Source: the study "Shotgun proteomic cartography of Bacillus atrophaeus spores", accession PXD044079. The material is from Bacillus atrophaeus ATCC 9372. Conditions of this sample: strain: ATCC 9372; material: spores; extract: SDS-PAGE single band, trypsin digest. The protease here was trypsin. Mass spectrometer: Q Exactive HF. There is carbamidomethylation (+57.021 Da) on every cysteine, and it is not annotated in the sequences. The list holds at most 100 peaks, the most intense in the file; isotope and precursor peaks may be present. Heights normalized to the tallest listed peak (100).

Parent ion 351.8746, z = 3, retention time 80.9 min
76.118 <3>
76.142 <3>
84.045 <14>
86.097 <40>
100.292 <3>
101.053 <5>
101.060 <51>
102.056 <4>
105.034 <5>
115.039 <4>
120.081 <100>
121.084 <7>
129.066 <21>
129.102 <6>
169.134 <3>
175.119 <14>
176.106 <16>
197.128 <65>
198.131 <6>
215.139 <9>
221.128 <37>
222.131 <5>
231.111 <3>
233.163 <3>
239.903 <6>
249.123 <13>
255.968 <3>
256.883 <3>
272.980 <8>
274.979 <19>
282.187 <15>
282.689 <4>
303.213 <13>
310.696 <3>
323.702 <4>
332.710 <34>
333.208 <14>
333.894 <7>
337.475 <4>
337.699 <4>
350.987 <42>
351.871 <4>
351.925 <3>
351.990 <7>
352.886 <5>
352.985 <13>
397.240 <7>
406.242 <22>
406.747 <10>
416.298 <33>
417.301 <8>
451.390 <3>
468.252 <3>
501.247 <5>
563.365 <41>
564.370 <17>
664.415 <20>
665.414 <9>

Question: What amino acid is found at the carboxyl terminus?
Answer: Arginine, i.e. R.

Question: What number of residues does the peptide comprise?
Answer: 8 residues long.

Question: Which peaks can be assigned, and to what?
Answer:
* 175.119 = y1
* 303.213 = y2
* 416.298 = y3
* 563.365 = y4
* 282.187 = y4^2
* 664.415 = y5
* 332.710 = y5^2
* 406.242 = y6^2
* 323.702 = y5-H2O^2
* 397.240 = y6-H2O^2
* 215.139 = a2
* 351.871 = parent^3
* 221.128 = internal FT-CO
* 231.111 = internal FT-H2O
* 249.123 = internal FT
* 84.045 = E-H2O immonium
* 86.097 = L/I immonium
* 102.056 = E immonium
* 120.081 = F immonium
* 121.084 = F immonium iso1
* 222.131 = internal FT-CO iso1
* 282.689 = y4^2 iso1
* 333.208 = y5^2 iso1
* 406.747 = y6^2 iso1
* 417.301 = y3 iso1
* 564.370 = y4 iso1
* 665.414 = y5 iso1

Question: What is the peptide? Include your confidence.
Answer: EIFTFLKR
Probability correct: 99%

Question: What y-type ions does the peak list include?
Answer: y1, y2, y3, y4, y5 and y6.

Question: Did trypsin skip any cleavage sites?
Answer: The enzyme failed to cut after K7, giving a count of 1.